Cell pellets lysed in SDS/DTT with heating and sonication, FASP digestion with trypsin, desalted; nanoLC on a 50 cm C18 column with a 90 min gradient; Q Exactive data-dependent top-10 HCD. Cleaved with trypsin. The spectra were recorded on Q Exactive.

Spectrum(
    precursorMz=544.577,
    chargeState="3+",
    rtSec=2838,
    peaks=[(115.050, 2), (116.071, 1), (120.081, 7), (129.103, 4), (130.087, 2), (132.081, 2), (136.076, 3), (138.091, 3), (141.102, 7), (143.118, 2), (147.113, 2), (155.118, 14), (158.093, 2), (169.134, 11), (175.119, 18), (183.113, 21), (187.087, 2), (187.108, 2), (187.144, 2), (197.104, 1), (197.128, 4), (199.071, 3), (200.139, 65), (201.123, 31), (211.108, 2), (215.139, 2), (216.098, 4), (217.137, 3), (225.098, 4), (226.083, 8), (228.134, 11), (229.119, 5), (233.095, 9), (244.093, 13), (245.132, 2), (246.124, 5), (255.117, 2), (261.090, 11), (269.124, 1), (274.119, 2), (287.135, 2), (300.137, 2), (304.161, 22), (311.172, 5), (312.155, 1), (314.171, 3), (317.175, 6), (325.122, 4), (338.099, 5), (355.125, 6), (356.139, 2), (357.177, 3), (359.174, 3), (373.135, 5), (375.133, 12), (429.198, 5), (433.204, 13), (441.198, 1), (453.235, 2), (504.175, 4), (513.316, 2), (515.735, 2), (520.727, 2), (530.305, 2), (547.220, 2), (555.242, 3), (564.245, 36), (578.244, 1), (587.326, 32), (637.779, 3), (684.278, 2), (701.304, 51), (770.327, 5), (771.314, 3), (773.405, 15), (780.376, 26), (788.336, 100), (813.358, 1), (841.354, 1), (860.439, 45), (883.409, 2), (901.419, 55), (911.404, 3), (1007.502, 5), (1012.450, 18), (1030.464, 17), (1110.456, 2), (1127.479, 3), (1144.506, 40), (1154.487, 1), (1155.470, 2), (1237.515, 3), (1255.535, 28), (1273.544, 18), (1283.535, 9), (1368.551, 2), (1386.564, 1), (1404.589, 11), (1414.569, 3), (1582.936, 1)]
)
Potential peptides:
1) NLMENELSHMEER: 0.99
Molecular formula: C65H106N20O25S2
Share of listed intensity explained: 70%
Protein: Motility protein A (motA, Q56331)
Order taken from the database: N1-L2
Peak assignments:
| m/z | ion |
|---|---|
| 158.093 | y1-NH3 |
| 175.119 | y1 |
| 183.113 | internal LS-H2O |
| 197.104 | internal SH-CO |
| 200.139 | a2 |
| 201.123 | internal LS |
| 211.108 | b2-NH3 |
| 216.098 | internal EN-CO |
| 217.137 | internal LM-CO |
| 225.098 | internal SH |
| 226.083 | internal EN-H2O |
| 228.134 | b2 |
| 233.095 | internal ME-CO |
| 244.093 | internal EN |
| 245.132 | internal LM |
| 261.090 | internal ME |
| 287.135 | y2-NH3 |
| 304.161 | y2 |
| 355.125 | internal ENE-H2O |
| 356.139 | internal SHM |
| 357.177 | internal NEL |
| 359.174 | b3 |
| 373.135 | internal ENE |
| 375.133 | internal MEN |
| 433.204 | y3 |
| 504.175 | internal MENE |
| 515.735 | y8²⁺ |
| 547.220 | y4-NH3 |
| 564.245 | y4 |
| 684.278 | y5-NH3 |
| 701.304 | y5 |
| 770.327 | y6-H2O |
| 771.314 | y6-NH3 |
| 788.336 | y6 |
| 883.409 | y7-H2O |
| 901.419 | y7 |
| 1012.450 | y8-H2O |
| 1030.464 | y8 |
| 1127.479 | y9-NH3 |
| 1144.506 | y9 |
| 1255.535 | y10-H2O |
| 1273.544 | y10 |
| 1404.589 | y11 |
Looks chimeric with: DISWGNQIR, charge 2, m/z 544.78; its peaks: b2 229.119, y4 530.305, y5 587.326, y6 773.405, y7 860.439